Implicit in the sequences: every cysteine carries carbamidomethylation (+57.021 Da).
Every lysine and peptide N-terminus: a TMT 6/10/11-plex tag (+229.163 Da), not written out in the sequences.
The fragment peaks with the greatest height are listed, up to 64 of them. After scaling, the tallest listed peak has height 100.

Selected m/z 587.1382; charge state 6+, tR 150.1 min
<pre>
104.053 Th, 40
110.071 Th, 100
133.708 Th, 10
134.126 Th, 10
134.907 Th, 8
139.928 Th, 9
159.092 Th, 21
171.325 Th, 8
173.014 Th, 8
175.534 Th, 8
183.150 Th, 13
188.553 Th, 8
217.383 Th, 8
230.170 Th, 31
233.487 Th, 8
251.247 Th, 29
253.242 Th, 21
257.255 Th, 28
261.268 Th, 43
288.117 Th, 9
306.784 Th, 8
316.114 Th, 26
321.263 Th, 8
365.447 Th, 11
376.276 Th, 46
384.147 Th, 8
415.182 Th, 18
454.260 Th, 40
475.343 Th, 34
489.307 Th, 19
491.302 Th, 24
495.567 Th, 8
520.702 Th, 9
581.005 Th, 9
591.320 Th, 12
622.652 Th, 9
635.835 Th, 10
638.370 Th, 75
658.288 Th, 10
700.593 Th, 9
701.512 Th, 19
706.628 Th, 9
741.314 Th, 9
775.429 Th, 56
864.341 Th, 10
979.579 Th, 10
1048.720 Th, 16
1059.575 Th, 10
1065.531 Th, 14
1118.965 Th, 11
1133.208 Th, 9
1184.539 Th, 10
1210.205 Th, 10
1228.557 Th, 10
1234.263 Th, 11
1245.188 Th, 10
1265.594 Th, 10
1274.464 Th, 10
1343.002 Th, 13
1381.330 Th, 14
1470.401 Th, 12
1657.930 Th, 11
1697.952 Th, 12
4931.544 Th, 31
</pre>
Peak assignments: 376.28 = y1 +K, 491.30 = y2 +D, 638.37 = y3 +F, 775.43 = y4 +H, 454.26 = b2 +SH, 591.32 = b3 +H, 635.84 = y9-18(2+), 288.12 = internal SAE, 316.11 = internal ADE, 415.18 = internal VADE, 104.05 = M immonium, 110.07 = H immonium, 230.17 = intact tag
Potential peptides:
#1 SHHVAFSAELTHPIENMVADEVVHFDK, probability 0.60
Precursor neutral mass: 3516.786 Da

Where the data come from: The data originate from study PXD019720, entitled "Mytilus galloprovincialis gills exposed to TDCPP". This one is from Mytilus galloprovincialis. Sample details: run type: fraction series; material: gills; mixed conditions: control, solvent control (acetone) and TDCPP 10 µg/L at 7 and 28 days; extract: high pH reversed-phase peptide fraction; fraction: fraction 7. Digestion of the proteins employed trypsin. Spectra from LTQ Orbitrap Elite.